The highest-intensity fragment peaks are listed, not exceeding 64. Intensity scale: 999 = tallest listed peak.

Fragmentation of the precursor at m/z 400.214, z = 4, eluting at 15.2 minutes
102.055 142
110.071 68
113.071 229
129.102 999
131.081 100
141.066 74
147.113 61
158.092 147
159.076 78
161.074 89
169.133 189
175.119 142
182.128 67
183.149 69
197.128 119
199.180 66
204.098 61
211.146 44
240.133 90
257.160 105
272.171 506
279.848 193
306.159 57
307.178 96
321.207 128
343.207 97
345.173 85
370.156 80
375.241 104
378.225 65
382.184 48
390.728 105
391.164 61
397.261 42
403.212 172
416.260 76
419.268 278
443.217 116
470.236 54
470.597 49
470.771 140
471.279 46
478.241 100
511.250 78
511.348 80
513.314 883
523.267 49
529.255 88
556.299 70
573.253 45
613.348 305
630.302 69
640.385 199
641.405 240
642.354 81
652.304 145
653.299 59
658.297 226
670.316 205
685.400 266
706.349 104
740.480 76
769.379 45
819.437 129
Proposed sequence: GMRPSECPVKPGAIR (prob. 0.99)
Intensity explained: 36%
Taxon: Akkermansia muciniphila
Precursor neutral mass: 1596.827 Da
Order not shown by the fragments: G1-M2, P4-S5, G12-I14
Peaks accounted for: 102.06 (Imm-E) | 158.09 (y1-17) | 161.07 (a2) | 175.12 (y1) | 257.16 (y5^2) | 279.85 (y8^3) | 321.21 (y6^2) | 345.17 (b3) | 416.26 (y4) | 419.27 (y8^2) | 470.24 (int. RPSE) | 470.60 (y13^3) | 470.77 (y9^2) | 511.25 (b5-18) | 513.31 (y5) | 529.26 (b5) | 630.30 (a6) | 641.41 (y6) | 658.30 (b6) | 740.48 (y7)

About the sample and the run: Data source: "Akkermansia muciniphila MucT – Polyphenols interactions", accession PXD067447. The sample derives from Akkermansia muciniphila ATCC BAA-835. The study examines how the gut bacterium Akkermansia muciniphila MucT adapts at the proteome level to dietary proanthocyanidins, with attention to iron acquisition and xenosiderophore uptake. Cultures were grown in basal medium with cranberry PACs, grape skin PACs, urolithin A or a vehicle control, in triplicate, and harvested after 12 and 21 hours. Sample details: strain: MucT (ATCC BAA-835); material: cells; medium: basal medium; treatment: vehicle control; time: 21 h. Cleavage enzyme: trypsin. Recorded with HCD fragmentation (instrument: Orbitrap Exploris 480).